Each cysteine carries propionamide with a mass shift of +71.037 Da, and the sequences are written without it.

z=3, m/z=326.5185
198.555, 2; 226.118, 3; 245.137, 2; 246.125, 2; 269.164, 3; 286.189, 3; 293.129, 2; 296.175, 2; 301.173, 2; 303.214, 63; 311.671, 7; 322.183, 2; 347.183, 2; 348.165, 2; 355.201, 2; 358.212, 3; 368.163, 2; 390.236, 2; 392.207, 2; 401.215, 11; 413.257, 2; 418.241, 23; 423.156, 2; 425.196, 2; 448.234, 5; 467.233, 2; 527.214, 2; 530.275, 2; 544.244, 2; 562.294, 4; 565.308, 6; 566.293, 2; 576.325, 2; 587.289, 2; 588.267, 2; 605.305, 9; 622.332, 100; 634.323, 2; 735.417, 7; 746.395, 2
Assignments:
ion	m/z
y2-NH3	286.189
y2	303.214
y5²⁺	311.671
y3-NH3	401.215
y3	418.241
y4	565.308
y5-NH3	605.305
y5	622.332
y6	735.417
Peptide candidates:
  IEIGFDKR (very strong)
Modified residues: none; Molecular formula: C44H72N12O13; Theoretical neutral mass: 976.5342 Da; Precursor mass error: -0.5 ppm; From protein: Unconventional myosin-Va (MYO5A, Q9Y4I1); Residues: 224-231; Species: Homo sapiens; Termini: one end was not made by the enzyme

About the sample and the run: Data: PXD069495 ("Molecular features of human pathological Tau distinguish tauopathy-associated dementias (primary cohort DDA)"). Species: Homo sapiens. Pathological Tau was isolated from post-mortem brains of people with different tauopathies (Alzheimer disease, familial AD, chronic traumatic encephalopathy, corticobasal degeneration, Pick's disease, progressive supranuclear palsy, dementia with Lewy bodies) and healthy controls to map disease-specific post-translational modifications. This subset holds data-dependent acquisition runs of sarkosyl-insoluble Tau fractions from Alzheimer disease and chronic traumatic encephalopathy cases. Digestion protease: trypsin. Measured on timsTOF Pro.